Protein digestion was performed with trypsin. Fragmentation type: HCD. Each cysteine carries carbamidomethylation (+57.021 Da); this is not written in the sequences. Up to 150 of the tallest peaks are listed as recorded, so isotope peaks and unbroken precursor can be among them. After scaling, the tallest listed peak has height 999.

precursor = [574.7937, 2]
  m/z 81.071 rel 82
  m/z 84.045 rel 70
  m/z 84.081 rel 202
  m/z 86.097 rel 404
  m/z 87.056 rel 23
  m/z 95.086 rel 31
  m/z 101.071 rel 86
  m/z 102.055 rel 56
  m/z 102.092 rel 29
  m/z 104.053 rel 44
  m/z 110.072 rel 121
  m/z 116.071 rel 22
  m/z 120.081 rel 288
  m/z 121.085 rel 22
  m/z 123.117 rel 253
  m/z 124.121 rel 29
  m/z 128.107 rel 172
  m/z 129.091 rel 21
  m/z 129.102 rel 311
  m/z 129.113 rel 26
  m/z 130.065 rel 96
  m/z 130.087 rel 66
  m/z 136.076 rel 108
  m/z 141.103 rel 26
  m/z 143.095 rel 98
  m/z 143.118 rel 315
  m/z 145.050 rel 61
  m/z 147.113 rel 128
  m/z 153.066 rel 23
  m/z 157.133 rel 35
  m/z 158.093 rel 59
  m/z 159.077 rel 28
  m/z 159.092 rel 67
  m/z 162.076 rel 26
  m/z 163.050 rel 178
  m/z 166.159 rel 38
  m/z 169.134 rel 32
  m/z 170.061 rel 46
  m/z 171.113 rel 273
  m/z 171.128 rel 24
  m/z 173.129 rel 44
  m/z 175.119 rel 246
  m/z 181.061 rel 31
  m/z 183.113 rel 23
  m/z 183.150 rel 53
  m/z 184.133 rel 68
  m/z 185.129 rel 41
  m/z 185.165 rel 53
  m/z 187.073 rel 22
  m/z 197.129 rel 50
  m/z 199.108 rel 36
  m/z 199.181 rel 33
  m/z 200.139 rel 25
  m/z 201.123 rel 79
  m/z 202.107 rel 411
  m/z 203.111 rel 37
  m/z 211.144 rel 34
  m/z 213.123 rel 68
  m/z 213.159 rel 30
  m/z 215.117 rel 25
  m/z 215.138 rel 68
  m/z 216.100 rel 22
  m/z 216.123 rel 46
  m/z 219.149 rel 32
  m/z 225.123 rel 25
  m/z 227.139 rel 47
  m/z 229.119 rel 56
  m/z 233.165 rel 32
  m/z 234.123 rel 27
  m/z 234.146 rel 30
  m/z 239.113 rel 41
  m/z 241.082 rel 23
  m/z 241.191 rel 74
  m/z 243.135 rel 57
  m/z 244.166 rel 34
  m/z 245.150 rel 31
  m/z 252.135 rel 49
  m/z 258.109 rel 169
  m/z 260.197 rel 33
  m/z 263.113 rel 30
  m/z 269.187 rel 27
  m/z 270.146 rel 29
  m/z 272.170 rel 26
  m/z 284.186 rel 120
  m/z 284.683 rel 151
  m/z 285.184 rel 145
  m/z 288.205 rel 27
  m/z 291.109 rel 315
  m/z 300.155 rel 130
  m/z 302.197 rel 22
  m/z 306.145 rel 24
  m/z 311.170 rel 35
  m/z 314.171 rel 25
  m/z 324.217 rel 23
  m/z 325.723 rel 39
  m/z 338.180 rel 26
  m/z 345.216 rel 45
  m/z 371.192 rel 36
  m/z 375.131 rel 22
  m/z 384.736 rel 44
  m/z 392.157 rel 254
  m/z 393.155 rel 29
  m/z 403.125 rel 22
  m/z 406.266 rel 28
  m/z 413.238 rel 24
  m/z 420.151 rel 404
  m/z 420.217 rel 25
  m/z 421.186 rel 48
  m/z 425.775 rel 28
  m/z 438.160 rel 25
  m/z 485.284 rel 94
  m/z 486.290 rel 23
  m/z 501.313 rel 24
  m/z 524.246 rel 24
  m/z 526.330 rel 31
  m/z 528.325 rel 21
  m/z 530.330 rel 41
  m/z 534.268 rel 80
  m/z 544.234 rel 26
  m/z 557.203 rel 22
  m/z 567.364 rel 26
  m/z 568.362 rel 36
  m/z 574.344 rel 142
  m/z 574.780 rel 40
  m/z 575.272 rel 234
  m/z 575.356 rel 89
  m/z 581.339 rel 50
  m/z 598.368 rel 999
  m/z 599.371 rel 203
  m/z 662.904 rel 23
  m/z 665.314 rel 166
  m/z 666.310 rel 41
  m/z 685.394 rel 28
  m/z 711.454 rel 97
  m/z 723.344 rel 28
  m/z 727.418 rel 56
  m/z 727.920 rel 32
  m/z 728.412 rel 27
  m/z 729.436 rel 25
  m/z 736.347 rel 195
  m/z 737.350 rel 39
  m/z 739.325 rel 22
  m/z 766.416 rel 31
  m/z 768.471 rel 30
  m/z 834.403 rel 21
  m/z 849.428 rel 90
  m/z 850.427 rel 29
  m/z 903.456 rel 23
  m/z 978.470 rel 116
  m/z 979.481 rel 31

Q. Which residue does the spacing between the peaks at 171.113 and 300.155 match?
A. The separation is 129.042, consistent with glutamate (E) at residue mass 129.043.

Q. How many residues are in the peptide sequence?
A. It has 10 residues.

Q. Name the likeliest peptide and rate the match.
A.
1. AVELAMIMDR - 99%

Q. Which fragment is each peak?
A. 175.119 is y1 | 421.186 is y3 | 534.268 is y4 | 665.314 is y5 | 736.347 is y6 | 849.428 is y7 | 978.470 is y8 | 171.113 is b2 | 300.155 is b3 | 413.238 is b4 | 728.412 is b7 | 158.093 is y1-NH3 | 143.118 is a2 | 314.171 is internal-ELA | 84.045 is Imm-E-H2O | 86.097 is Imm-L/I | 102.055 is Imm-E | 104.053 is Imm-M | 129.113 is Imm-R | 737.350 is y6 13C | 850.427 is y7 13C | 979.481 is y8 13C

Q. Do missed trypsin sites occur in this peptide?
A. Missed sites: 0.